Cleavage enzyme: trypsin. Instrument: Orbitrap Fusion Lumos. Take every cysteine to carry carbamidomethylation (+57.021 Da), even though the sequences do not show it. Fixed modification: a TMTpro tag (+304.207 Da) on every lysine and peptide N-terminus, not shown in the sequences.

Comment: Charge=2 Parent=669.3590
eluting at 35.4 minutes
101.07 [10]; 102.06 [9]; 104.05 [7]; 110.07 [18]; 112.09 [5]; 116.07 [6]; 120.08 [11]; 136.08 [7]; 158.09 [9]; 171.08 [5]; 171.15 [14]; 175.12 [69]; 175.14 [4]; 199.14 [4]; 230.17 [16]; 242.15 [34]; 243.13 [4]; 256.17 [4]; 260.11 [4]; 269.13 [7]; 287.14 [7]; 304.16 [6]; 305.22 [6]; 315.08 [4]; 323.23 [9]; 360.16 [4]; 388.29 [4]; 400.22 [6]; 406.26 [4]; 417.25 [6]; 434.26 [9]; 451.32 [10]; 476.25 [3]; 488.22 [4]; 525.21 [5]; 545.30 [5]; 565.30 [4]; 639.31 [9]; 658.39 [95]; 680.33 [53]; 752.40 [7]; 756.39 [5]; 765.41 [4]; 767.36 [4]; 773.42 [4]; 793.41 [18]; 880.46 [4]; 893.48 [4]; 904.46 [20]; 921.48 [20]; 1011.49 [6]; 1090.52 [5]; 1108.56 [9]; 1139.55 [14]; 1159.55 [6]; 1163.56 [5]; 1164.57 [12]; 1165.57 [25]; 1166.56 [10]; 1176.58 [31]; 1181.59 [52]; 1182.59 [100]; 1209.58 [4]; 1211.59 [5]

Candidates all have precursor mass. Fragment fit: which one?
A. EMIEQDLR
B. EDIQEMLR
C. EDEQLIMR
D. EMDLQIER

D, i.e. EMDLQIER.

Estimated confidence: 99%
Explained peaks:
175.12,y1
304.16,y2
417.25,y3
545.30,y4
658.39,y5
773.42,y6
904.46,y7
434.26,b1
565.30,b2
680.33,b3
793.41,b4
921.48,b5
158.09,y1-17
287.14,y2-17
400.22,y3-17
756.39,y6-17
406.26,a1
765.41,a4
893.48,a5
488.22,MDLQ internal
101.07,immonium Q
102.06,immonium E
104.05,immonium M
112.09,immonium R-17
305.22,cleaved tag